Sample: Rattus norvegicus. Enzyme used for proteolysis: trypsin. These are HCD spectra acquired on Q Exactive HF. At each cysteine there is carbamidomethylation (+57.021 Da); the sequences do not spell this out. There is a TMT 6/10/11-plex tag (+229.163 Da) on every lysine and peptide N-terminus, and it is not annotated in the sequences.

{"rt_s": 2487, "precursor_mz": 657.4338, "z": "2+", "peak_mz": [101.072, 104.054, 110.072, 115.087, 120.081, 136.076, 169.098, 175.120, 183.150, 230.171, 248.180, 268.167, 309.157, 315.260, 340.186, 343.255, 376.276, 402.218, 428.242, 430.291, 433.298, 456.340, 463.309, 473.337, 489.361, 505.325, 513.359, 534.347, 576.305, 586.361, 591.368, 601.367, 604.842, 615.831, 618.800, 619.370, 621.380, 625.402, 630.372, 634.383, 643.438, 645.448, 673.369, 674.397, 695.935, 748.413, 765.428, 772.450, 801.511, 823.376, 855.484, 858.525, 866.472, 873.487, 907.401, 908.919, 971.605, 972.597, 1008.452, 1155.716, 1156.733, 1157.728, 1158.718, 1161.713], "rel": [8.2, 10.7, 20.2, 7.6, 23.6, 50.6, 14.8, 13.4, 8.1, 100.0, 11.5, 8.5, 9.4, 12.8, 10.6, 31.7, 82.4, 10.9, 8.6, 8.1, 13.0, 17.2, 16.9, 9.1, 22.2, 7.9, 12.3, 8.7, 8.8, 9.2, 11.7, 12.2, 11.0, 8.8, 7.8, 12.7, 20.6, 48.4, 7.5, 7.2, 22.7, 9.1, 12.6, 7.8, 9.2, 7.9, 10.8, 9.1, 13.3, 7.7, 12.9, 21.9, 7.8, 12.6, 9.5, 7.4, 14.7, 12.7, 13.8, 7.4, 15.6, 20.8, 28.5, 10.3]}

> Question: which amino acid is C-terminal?
K, lysine.

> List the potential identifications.
LLGPISQK - firm

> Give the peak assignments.
y1 = 376.276 | y3 = 591.368 | y5 = 801.511 | y6 = 858.525 | y7 = 971.605 | b1 = 343.255 | b2 = 456.340 | b3 = 513.359 | a1 = 315.260 | int. LGP = 268.167 | immonium Q = 101.072 | intact tag = 230.171

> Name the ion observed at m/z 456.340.
The ion observed at m/z 456.340 is b2. It represents the first 2 residues (LL), charge 1+.

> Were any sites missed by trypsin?
Count: 0.

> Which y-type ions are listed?
y1, y3, y5, y6 and y7.

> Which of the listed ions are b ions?
b1, b2 and b3.